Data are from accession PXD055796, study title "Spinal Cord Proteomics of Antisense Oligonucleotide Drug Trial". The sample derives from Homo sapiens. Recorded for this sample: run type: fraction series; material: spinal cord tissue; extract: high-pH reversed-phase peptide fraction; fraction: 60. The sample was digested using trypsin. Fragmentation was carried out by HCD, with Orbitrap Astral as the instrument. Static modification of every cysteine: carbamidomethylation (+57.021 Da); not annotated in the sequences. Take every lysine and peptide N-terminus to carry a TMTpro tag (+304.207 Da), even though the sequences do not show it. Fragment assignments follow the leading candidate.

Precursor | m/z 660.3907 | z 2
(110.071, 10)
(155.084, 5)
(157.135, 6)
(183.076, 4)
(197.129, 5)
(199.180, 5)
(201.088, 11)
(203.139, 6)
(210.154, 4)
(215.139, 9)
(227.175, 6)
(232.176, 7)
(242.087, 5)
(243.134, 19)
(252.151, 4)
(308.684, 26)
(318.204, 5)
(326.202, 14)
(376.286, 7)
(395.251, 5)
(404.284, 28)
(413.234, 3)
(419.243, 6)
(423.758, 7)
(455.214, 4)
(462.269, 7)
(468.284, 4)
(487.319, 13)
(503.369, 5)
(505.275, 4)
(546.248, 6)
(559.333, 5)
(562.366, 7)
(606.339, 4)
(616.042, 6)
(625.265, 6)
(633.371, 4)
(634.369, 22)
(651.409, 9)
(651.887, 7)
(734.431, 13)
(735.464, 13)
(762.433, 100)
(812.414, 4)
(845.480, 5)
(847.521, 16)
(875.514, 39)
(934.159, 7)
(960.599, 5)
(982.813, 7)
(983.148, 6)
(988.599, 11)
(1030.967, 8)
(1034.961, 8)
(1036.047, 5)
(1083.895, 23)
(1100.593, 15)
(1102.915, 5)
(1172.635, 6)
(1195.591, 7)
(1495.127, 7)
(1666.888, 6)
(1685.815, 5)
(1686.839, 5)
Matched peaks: 762.433 is b4; 875.514 is b5; 404.284 is b1; 634.369 is b3; 847.521 is a5; 734.431 is a4; 487.319 is b2-H2O; 988.599 is b6; 376.286 is a1; 203.139 is y2; 960.599 is a6
ID: VTEQLIEAI 0.99
Modifications: only the fixed ones
Chemical formula: C53[13C]7H103N11[15N]2O19
Calculated mass: 1318.7669 Da
Explained intensity: 40%
Backbone bonds with an ion: 6 of 8
Precursor neutral mass: 1318.767 Da